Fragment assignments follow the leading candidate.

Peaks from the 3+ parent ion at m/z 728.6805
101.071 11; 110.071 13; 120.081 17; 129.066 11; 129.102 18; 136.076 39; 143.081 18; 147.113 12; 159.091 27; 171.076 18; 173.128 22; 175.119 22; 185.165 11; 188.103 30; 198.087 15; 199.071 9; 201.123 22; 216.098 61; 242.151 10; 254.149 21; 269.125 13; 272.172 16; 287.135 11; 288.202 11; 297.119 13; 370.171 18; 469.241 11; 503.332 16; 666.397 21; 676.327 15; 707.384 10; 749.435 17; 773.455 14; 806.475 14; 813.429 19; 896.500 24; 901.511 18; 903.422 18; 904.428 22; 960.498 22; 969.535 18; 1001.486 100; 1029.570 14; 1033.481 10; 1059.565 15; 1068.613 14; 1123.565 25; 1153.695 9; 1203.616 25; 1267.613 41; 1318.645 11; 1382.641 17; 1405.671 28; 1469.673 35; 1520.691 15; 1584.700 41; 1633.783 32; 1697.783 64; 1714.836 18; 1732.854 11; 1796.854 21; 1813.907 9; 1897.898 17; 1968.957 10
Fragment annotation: {"y1": 175.119, "y2": 288.202, "y4": 503.332, "y5": 666.397, "y6": 813.429, "y7": 960.498, "y8": 1123.565, "y10": 1267.613, "y11": 1382.641, "y12": 1469.673, "y13": 1584.700, "y14": 1697.783, "y15": 1796.854, "y16": 1897.898, "b2": 216.098, "b3": 287.135, "y6-CH4SO": 749.435, "y7-CH4SO": 896.500, "y8-CH4SO": 1059.565, "y10-CH4SO": 1203.616, "y11-CH4SO": 1318.645, "y12-CH4SO": 1405.671, "y14-CH4SO": 1633.783, "y15-CH4SO": 1732.854, "b2-H2O": 198.087, "b2-NH3": 199.071, "b3-H2O": 269.125, "b4-H2O": 370.171, "b5-H2O": 469.241, "a2": 188.103, "internal TV-CO": 173.128, "internal TV": 201.123, "immonium F": 120.081, "immonium Y": 136.076}
Interpretation: NTATVLDSDGSYFM[Oxidation]YSKLR
Match confidence: 99%
Formula: C95H146N24O33S; Precursor mass error: -0.4 ppm; Explained intensity: 60%; Bond coverage: 15 of 18; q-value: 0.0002; Stretches of unproven order: N1-T2, G10-S11, S16-K17

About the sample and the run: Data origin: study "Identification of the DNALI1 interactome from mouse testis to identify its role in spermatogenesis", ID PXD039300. The material is from Mus musculus. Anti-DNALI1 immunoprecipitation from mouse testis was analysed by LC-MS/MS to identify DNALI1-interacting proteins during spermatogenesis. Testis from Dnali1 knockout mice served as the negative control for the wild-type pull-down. Sample conditions: material: testis; genotype: wild type; treatment: anti-DNALI1 immunoprecipitation; extract: anti-DNALI1 immunoprecipitate; method: Orbitrap Fusion HCD DDA. Proteolytic enzyme: trypsin. Charge deconvolution was applied to those fragments whose charge was readable.